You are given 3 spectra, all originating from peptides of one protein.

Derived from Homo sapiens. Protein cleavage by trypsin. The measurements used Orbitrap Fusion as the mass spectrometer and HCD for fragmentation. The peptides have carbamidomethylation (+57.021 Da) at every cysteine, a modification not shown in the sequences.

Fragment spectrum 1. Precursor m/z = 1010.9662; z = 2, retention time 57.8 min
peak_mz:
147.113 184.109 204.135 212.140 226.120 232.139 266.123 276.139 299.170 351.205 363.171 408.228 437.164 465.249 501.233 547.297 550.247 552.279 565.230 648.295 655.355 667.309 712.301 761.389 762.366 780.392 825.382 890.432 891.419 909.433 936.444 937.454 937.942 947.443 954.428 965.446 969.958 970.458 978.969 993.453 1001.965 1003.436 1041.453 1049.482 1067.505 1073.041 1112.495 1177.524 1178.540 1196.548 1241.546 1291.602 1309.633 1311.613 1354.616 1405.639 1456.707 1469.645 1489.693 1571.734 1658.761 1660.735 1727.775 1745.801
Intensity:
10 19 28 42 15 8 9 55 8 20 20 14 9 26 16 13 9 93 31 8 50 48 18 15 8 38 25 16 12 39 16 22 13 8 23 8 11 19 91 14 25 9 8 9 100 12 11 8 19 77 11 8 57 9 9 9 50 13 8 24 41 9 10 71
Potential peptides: {"M[+15.9949]KSSDFLESAELDSGGFGK": "very high"}
Interpreted peaks: y1 at 147.113 | y2 at 204.135 | y3 at 351.205 | y4 at 408.228 | y5 at 465.249 | y6 at 552.279 | y7 at 667.309 | y8 at 780.392 | y9 at 909.433 | y11 at 1067.505 | y12 at 1196.548 | y13 at 1309.633 | y14 at 1456.707 | y15 at 1571.734 | y16 at 1658.761 | y17 at 1745.801 | y18 2+ at 937.454 | b2 at 276.139 | b3 at 363.171 | b5 at 565.230 | b6 at 712.301 | b7 at 825.382 | b8 at 954.428 | b9 at 1041.453 | b10 at 1112.495 | b11 at 1241.546 | b12 at 1354.616 | b13 at 1469.645 | y9-H2O at 891.419 | y11-H2O at 1049.482 | y12-H2O at 1178.540 | y13-H2O at 1291.602 | y17-H2O at 1727.775 | b2-CH4SO at 212.140 | b3-CH4SO at 299.170 | b5-CH4SO at 501.233 | b7-CH4SO at 761.389 | b8-CH4SO at 890.432 | p-CH4SO 2+ at 978.969 | p-H2O 2+ at 1001.965

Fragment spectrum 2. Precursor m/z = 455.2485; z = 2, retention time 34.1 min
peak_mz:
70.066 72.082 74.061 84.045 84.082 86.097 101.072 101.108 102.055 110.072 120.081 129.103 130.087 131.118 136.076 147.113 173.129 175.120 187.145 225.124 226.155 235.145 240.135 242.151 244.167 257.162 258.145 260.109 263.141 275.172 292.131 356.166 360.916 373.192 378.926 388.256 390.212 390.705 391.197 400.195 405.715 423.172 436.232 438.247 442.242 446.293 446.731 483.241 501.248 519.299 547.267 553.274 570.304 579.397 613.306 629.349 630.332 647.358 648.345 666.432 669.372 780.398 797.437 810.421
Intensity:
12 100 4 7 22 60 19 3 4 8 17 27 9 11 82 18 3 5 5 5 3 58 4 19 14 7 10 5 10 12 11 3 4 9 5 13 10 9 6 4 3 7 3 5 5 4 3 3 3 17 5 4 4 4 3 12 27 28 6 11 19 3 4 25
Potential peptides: {"VYQMLQK": "very high"}
Interpreted peaks: y1 at 147.113 | y2 at 275.172 | y3 at 388.256 | y4 at 519.299 | y5 at 647.358 | y6 at 810.421 | y6 2+ at 405.715 | b2 at 263.141 | b3 at 391.197 | y1-H2O at 129.103 | y1-NH3 at 130.087 | y2-H2O at 257.162 | y2-NH3 at 258.145 | y5-NH3 at 630.332 | b3-H2O at 373.192 | a2 at 235.145 | p-NH3 2+ at 446.731 | internal LQ at 242.151 | internal QM at 260.109 | internal YQ at 292.131 | internal YQM at 423.172 | internal QMLQ at 501.248 | immonium V at 72.082 | immonium Q-NH3 at 84.045 | immonium K-NH3 at 84.082 | immonium L/I at 86.097 | immonium Q at 101.072 | immonium K at 101.108 | immonium Y at 136.076

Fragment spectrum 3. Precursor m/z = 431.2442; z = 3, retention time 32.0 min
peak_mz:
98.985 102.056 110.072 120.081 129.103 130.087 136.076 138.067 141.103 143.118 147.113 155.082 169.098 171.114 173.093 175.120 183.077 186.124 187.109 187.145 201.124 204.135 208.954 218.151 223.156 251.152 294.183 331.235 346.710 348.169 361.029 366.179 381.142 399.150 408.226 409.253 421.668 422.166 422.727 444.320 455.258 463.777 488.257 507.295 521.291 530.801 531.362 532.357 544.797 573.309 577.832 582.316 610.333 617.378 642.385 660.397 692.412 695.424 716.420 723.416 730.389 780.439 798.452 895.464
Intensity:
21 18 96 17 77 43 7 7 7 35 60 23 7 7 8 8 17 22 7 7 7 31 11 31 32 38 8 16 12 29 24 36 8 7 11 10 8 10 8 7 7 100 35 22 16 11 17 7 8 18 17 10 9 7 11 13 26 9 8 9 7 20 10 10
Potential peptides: {"HLDPIRENLGK": "very high"}
Interpreted peaks: y1 at 147.113 | y2 at 204.135 | y8 2+ at 463.777 | y9 2+ at 521.291 | y10 2+ at 577.832 | b2 at 251.152 | b3 at 366.179 | b8 2+ at 488.257 | b9 2+ at 544.797 | b10 2+ at 573.309 | y1-H2O at 129.103 | y1-NH3 at 130.087 | y2-H2O at 186.124 | y2-NH3 at 187.109 | b3-H2O at 348.169 | a2 at 223.156 | internal LG-CO at 143.118 | internal LG at 171.114 | internal PIREN at 610.333 | internal PIRENL at 723.416 | immonium E at 102.056 | immonium H at 110.072

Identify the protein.
Receptor-interacting serine/threonine-protein kinase 1 (RIPK1, Q13546).

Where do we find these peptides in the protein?
MKSSDFLESAELDSGGFGK (12-30), HLDPIRENLGK (586-596), VYQMLQK (628-634).

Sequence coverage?
6% of the sequence (37 out of 671 residues).